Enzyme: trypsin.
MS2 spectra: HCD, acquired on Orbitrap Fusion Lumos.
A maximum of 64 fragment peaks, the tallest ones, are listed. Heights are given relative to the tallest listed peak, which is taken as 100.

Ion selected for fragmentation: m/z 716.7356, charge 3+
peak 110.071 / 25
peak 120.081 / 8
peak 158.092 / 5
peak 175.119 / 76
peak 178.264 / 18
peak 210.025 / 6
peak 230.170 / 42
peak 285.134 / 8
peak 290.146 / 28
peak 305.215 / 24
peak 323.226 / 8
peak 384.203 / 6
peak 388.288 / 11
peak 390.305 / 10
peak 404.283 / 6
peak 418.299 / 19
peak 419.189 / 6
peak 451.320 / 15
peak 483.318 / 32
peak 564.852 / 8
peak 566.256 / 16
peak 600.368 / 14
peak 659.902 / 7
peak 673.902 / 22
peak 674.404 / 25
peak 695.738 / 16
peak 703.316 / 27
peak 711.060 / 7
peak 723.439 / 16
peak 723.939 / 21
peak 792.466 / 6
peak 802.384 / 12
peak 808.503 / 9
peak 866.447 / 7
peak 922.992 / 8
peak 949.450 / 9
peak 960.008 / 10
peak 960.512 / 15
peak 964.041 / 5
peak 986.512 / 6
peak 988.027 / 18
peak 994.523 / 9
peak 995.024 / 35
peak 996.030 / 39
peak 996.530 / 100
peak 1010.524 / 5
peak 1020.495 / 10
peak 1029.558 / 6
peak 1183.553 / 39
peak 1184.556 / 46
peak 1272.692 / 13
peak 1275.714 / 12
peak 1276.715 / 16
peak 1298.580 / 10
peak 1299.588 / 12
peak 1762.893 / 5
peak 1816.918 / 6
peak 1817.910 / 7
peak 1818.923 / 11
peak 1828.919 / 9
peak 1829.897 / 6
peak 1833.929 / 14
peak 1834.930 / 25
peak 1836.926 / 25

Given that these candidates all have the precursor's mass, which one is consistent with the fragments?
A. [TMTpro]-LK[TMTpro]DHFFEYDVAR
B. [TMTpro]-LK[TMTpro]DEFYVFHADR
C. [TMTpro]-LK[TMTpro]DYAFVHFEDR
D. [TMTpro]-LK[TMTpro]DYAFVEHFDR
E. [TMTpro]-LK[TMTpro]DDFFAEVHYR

C.

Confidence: probable
Fragment assignments: [(175.12, "y1 +R"), (290.15, "y2 +D"), (419.19, "y3 +E"), (566.26, "y4 +F"), (703.32, "y5 +H"), (802.38, "y6 +V"), (949.45, "y7 +F"), (1020.50, "y8 +A"), (1183.55, "y9 +Y"), (1298.58, "y10 +D"), (418.30, "b1 +[TMTpro]-L"), (483.32, "b3++ +K[TMTpro]D"), (564.85, "b4++ +Y"), (600.37, "b5++ +A"), (673.90, "b6++ +F"), (723.44, "b7++ +V"), (158.09, "y1-NH3"), (390.31, "a1"), (711.06, "parent-NH3+++"), (384.20, "internal FVH"), (110.07, "Imm-H"), (120.08, "Imm-F"), (305.22, "whole tag"), (674.40, "b6++ isotope"), (723.94, "b7++ isotope"), (1184.56, "y9 isotope"), (1299.59, "y10 isotope")]